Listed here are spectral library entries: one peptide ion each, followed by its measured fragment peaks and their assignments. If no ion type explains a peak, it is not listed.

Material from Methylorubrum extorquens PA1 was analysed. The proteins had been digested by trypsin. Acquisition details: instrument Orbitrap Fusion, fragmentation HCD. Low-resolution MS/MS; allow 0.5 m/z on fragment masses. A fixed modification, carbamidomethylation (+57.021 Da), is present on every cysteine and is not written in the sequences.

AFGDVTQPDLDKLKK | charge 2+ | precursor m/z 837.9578
956.6[100] "y8"
1185.8[41] "y10"
829.1[38] "prec-18^2"
191.2[24] "a2"
729.1[23] "y13^2"
462.3[19] "a5"
219.0[18] "b2"
391.2[17] "b4"
957.8[17] "y8+i"
643.0[16] "y11^2"
719.4[14] "b7"
591.3[11] "b6"
490.3[10] "b5"
388.3[10] "y3"
147.2[9] "y1"
1084.7[9] "y9"
765.2[8] "b14^2"
744.6[8] "y6"
516.5[8] "y4"
1456.8[7] "y13"
802.4[7] "y14^2"
Estimated confidence: high

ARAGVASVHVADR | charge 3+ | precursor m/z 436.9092
460.3[100] "y4"
299.1[88] "b3"
712.5[73] "b8"
361.1[66] "y3"
175.2[53] "y1"
613.4[51] "b7"
597.4[50] "y5"
110.2[43] "Imm-H"
425.4[40] "b9^2"
461.3[31] "y4+i"
713.5[23] "b8+i"
598.5[20] "y5+i"
526.2[17] "b6"
614.4[14] "b7+i"
348.7[14] "y6^2"
290.2[11] "y2"
Estimated confidence: high